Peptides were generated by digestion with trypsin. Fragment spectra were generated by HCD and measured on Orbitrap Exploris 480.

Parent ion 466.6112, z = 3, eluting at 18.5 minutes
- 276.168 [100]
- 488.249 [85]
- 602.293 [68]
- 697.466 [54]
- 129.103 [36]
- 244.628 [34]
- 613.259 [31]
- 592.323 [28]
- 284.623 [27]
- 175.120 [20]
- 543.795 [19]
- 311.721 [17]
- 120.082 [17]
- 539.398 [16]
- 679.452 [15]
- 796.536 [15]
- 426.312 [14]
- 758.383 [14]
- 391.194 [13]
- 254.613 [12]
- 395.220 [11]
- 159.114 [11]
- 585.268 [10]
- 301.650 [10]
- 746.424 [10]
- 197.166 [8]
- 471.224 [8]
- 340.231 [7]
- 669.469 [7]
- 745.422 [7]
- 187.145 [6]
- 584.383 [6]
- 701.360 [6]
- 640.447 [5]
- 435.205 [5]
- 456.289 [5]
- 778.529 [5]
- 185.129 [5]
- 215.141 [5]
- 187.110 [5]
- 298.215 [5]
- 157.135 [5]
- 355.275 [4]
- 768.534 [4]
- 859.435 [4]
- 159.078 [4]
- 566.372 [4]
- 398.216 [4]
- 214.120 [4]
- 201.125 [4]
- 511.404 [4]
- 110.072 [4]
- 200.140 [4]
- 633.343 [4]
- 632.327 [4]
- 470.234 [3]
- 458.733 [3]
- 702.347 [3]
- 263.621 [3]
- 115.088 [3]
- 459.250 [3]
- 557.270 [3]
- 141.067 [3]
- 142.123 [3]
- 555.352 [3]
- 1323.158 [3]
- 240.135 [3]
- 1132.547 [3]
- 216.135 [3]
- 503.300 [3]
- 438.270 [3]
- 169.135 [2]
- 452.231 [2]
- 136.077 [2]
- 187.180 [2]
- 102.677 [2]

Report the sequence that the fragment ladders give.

At charge 3+, a precursor m/z of 466.6112 gives a neutral mass of 1396.812 Da.

Reading the y ions from the C-terminus, with water plus a proton (19.018) as the start:
y1 175.120: +156.102 = R
y2 276.168: +101.048 = T
y3 391.194: +115.026 = D
y4 488.249: +97.055 = P
y5 602.293: +114.044 = N
y6 701.360: +99.067 = V
y7 758.383: +57.023 = G
y8 859.435: +101.052 = T
Remaining mass between the last y ion and MH+: 538.38 = an unresolved gap

b fragments, read from the N-terminus, starting with one proton (1.007):
b 355.275: +354.268 = an unresolved gap
b 426.312: +71.037 = A
b 539.398: +113.086 = L/I
b 640.447: +101.049 = T
b 697.466: +57.019 = G
b 796.536: +99.070 = V

These steps get as far as {354.268}ALTGVNPDTR, leaving the gaps open. Any L could be I.

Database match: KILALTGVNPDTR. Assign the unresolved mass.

The gap of 354.268 is KIL, calculated 354.263.
The peptide's calculated mass is 1396.804 Da.

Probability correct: 99%
Peak assignments:
175.120 y1
276.168 y2
391.194 y3
488.249 y4
244.628 y4^2
602.293 y5
301.650 y5^2
701.360 y6
758.383 y7
859.435 y8
355.275 b3
426.312 b4
539.398 b5
640.447 b6
697.466 b7
796.536 b8
470.234 y4-18
471.224 y4-17
585.268 y5-17
169.135 b3-18^2
311.721 b6-18^2
679.452 b7-18
340.231 b7-18^2
778.529 b8-18
511.404 a5
669.469 a7
768.534 a8
141.067 TG-18 internal
157.135 LA-28 internal
159.078 TG internal
185.129 LA internal
187.145 LT-28 internal
214.120 VN internal
215.141 LT internal
298.215 ILA internal